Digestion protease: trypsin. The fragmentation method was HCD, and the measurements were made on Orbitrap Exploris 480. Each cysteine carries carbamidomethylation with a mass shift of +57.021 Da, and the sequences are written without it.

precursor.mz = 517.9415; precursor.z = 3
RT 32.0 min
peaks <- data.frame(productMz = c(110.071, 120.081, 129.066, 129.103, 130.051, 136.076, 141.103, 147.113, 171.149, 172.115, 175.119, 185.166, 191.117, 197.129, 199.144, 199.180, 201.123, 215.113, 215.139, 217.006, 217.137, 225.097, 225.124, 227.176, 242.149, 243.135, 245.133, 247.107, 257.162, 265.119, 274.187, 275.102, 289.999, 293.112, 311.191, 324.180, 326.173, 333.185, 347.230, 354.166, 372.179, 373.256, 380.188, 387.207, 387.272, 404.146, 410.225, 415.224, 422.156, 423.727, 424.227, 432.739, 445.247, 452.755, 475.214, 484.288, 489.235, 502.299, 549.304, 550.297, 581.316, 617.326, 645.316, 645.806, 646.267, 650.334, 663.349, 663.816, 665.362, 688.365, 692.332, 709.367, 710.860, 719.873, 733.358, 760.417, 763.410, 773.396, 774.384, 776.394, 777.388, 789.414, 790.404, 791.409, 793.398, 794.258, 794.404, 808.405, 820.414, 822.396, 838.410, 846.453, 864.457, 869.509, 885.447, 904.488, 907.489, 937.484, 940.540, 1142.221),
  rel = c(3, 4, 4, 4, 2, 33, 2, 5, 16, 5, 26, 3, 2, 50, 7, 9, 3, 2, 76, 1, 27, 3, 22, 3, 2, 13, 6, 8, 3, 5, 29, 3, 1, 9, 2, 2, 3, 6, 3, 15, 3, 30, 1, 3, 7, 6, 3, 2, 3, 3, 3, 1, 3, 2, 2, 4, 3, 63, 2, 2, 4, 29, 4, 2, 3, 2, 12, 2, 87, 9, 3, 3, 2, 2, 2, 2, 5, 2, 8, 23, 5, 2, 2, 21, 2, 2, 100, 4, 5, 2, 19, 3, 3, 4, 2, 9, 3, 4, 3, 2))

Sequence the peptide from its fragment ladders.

A precursor at m/z 517.9415 with charge 3+ means a neutral mass of 1550.803 Da.

y-ion ladder, read starting at the C-terminus, from H2O plus a proton (19.018):
y1 175.119: +156.101 = R
y2 274.187: +99.068 = V
y3 387.272: +113.085 = L/I
y4 502.299: +115.027 = D
y5 617.326: +115.027 = D
y6 688.365: +71.039 = A
y7 789.414: +101.049 = T
Remainder from the last y ion to MH+: 762.40 = an open gap

b ions: N-terminus first, starting mass one proton (1.007):
b2 227.176: +226.169 = perhaps L/I + L/I
b(n) 550.297: +323.121 = perhaps H + W (order unknown)
b(n) 763.410: +213.113 = perhaps G + R, or N + V (order unknown)
b(n) 864.457: +101.047 = T

Combined: [226.169][323.121][213.113]TADDLVR. These steps give only the mass of each gap. L stands for leucine or isoleucine, which have the same mass.

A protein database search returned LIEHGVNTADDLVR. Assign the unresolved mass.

- LI: calculated 226.168, observed 226.169
- EHG: calculated 323.123, observed 323.121
- VN: calculated 213.111, observed 213.113
The whole peptide comes to 1550.805 Da, against 1550.803 measured.

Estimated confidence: 99%
Identified fragments:
mz,ion
110.071,imm(H)
175.119,y1
199.180,a2
227.176,b2
257.162,y2-NH3
274.187,y2
387.272,y3
423.727,b8-H2O^2
424.227,b8-H2O^2 M+1
484.288,y4-H2O
502.299,y4
550.297,b5
617.326,y5
688.365,y6
710.860,y13-H2O^2
719.873,y13^2
763.410,b7
789.414,y7
846.453,b8-H2O
864.457,b8
885.447,y8-H2O
Probably co-isolated: EIEYEVVR, charge 2, m/z 518.77; its peaks: b2 243.135, b3 372.179, y3 373.256, y5 665.362, y6 794.404, y7 907.489